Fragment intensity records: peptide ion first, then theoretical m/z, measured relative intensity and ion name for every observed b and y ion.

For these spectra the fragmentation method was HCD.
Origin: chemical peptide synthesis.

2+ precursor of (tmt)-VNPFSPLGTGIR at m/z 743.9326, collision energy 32
175.1190(35) y1
288.2030(2) y2
329.2386(98) b1
345.2245(3) y3
357.2189(2) y7++
443.2816(100) b2
446.2722(3) y4
503.2936(6) y5
522.7955(3) y10++
540.3343(6) b3
579.8170(2) y11++
616.3777(2) y6
687.4027(17) b4
713.4304(31) y7
774.4348(41) b5
800.4625(17) y8
871.4875(1) b6
947.5309(7) y9
984.5716(12) b7
1041.5930(7) b8
1044.5836(84) y10
1142.6407(10) b9
1158.6266(86) y11
1199.6622(10) b10
1312.7462(11) b11

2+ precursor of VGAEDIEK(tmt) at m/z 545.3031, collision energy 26
157.0972(10) b2
228.1343(17) b3
357.1768(16) b4
376.2757(36) y1
431.7396(5) y5++
467.2581(4) y6++
472.2038(23) b5
495.7689(4) y7++
505.3183(100) y2
585.2878(10) b6
618.4024(37) y3
714.3304(4) b7
733.4293(52) y4
862.4719(15) y5
933.5090(4) y6
990.5305(6) y7

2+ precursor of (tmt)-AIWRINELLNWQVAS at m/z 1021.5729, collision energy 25
177.0870(1) y2
301.2073(3) b1
404.2140(3) y4
414.2914(2) b2
590.2933(3) y5
600.3707(2) b3
613.3664(1) b8++
669.9084(2) b9++
704.3362(2) y6
726.9299(7) b10++
819.9695(15) b11++
869.5558(2) b5
883.9988(74) b12++
930.5043(2) y8
933.5330(100) b13++
969.0516(67) b14++
983.5988(2) b6
1112.6414(3) b7
1225.7255(4) b8
1338.8096(6) b9
1452.8524(3) b10

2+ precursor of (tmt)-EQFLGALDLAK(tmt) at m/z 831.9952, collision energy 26
359.2128(29) b1
376.2757(38) y1
447.3128(20) y2
487.2714(19) b2
560.3969(100) y3
634.3398(31) b3
652.8924(5) y10++
675.4238(23) y4
747.4238(43) b4
788.5079(17) y5
804.4453(15) b5
859.5450(12) y6
875.4824(18) b6
916.5665(46) y7
988.5665(16) b7
1029.6505(24) y8
1103.5934(74) b8
1176.7190(14) y9
1216.6775(11) b9
1287.7146(19) b10
1304.7776(15) y10

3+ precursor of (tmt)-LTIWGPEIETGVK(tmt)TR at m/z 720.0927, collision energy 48
175.1190(38) y1
276.1666(8) y2
343.2543(78) b1
366.7501(1) y4++
395.2608(2) y5++
444.3019(100) b2
445.7847(8) y6++
557.3860(47) b3
566.8480(3) y8++
633.4245(6) y3
679.8957(4) y10++
708.4064(3) y11++
732.4929(1) y4
743.4653(14) b4
789.5144(5) y5
800.4868(28) b5
890.5621(9) y6
1019.6047(6) y7
1026.5822(3) b7
1132.6887(5) y8
1261.7313(3) y9
1358.7841(2) y10
1415.8055(3) y11

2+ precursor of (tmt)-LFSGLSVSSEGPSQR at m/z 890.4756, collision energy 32
175.1190(30) y1
303.1775(5) y2
343.2543(91) b1
390.2096(2) y3
487.2623(9) y4
490.3227(44) b2
544.2838(100) y5
577.3547(26) b3
634.3762(21) b4
673.3264(6) y6
747.4603(33) b5
760.3584(9) y7
834.4922(31) b6
847.3904(30) y8
933.5607(24) b7
946.4589(14) y9
1020.5927(19) b8
1033.4908(35) y10
1107.6248(9) b9
1146.5750(11) y11
1203.5964(27) y12
1236.6674(53) b10
1290.6284(51) y13
1293.6888(18) b11
1437.6969(66) y14
1477.7736(5) b13
1605.8322(9) b14

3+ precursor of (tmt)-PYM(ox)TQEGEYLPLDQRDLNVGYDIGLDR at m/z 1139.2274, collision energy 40
175.1190(56) y1
290.1459(4) y2
327.2230(1) b1
403.2299(2) y3
460.2514(10) y4
490.2863(20) b2
573.3355(100) y5
637.3217(4) b3
688.3624(6) y6
738.3694(3) b4
753.3890(3) y13++
817.4183(55) y14++
851.4258(4) y7
866.4280(4) b5
874.9318(1) y15++
908.4472(17) y8
931.4738(12) y16++
980.0002(6) y17++
995.4705(2) b6
1007.5156(10) y9
1036.5422(3) y18++
1052.4921(3) b7
1091.5199(1) b16++
1121.5586(9) y10
1181.5345(8) b8
1211.1058(6) y21++
1234.6426(19) y11
1275.6272(2) y22++
1339.6565(4) y23++
1344.5979(3) b9
1349.6696(9) y12
1390.1803(6) y24++
1457.6820(2) b10
1633.8292(1) y14

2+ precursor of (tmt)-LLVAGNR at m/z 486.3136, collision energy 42
175.1190(100) y1
343.2543(69) b1
346.1833(11) y3
417.2205(16) y4
456.3383(80) b2
516.2889(20) y5
555.4067(58) b3
626.4438(24) b4
629.3729(34) y6
683.4653(14) b5

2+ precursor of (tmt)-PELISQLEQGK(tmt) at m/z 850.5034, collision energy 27
376.2757(33) y1
433.2972(59) y2
456.2656(85) b2
561.3558(60) y3
569.3496(84) b3
682.4337(100) b4
690.3984(42) y4
769.4657(27) b5
803.4824(33) y5
897.5243(26) b6
931.5410(16) y6
1010.6083(23) b7
1018.5731(70) y7
1131.6571(31) y8
1139.6510(24) b8
1244.7412(19) y9
1267.7096(12) b9
1324.7310(8) b10
1373.7838(5) y10

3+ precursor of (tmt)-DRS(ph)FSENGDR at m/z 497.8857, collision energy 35
175.1190(100) y1
251.1528(35) b2++
334.6519(29) b3++
345.1971(34) b1
347.1674(12) y3
461.2103(41) y4
516.2234(7) b6++
573.2449(8) b7++
590.2529(20) y5
659.2691(26) b9++
677.2849(27) y6
824.3533(29) y7

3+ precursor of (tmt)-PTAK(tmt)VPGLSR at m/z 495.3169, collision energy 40
175.1190(100) y1
262.1510(8) y2
265.1583(3) y5++
375.2350(4) y3
428.2707(17) b2
428.7865(75) b4++
432.2565(9) y4
478.3207(64) b5++
493.3214(7) y7++
499.3078(16) b3
526.8470(3) b6++
528.8400(16) y8++
529.3093(83) y5
555.3578(76) b7++
579.3638(9) y9++
611.8998(17) b8++
628.3777(53) y6
655.4158(39) b9++
856.5657(3) b4
985.6356(6) y7
1056.6727(6) y8
1157.7203(13) y9